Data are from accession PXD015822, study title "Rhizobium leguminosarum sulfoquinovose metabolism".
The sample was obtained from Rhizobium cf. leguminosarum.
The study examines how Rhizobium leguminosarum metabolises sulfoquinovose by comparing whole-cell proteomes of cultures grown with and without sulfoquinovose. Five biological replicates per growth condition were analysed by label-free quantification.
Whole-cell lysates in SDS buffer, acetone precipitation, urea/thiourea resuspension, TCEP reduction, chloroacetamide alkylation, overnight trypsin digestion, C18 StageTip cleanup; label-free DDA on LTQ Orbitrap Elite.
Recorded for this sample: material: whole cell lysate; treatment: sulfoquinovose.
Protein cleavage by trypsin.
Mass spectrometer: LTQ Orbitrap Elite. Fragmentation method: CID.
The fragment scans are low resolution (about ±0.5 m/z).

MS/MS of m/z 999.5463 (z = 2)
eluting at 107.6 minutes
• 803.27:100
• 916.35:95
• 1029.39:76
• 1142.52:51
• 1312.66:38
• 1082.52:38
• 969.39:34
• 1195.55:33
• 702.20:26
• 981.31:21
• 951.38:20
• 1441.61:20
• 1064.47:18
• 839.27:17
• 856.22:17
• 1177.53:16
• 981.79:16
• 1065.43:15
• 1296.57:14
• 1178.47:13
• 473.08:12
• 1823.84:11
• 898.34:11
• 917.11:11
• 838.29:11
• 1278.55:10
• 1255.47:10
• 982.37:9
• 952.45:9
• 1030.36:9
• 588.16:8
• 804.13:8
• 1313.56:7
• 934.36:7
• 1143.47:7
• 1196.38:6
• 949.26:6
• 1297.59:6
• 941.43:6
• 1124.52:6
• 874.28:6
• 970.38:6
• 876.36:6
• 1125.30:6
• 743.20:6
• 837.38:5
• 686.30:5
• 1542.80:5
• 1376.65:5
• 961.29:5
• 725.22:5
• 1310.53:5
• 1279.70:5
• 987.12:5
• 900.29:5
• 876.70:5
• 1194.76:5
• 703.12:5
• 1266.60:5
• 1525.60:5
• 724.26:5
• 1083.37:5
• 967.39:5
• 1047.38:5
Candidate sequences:
1. LDINTEGLLLLTNDGGLAR (almost certain)
Molecular formula: C86H148N24O30
Precursor mass error: -0.6 ppm
Order taken from the database: L1-N4, G15-A18
Fragment ions: 473.08 (y5), 588.16 (y6), 686.30 (b6), 702.20 (y7), 703.12 (y7 M+1), 725.22 (b7-H2O), 743.20 (b7), 803.27 (y8), 804.13 (y8 M+1), 838.29 (b8-H2O), 839.27 (b8-NH3), 856.22 (b8), 876.36 (y17-H2O++), 898.34 (y9-H2O), 916.35 (y9), 941.43 (a9), 951.38 (b9-H2O), 952.45 (b9-H2O M+1), 969.39 (b9), 970.38 (b9 M+1), 1029.39 (y10), 1030.36 (y10 M+1), 1064.47 (b10-H2O), 1082.52 (b10), 1083.37 (b10 M+1), 1124.52 (y11-H2O), 1142.52 (y11), 1143.47 (y11 M+1), 1177.53 (b11-H2O), 1178.47 (b11-H2O M+1), 1195.55 (b11), 1196.38 (b11 M+1), 1255.47 (y12), 1278.55 (b12-H2O), 1296.57 (b12), 1297.59 (b12 M+1), 1312.66 (y13), 1313.56 (y13 M+1), 1441.61 (y14), 1542.80 (y15), 1823.84 (b18)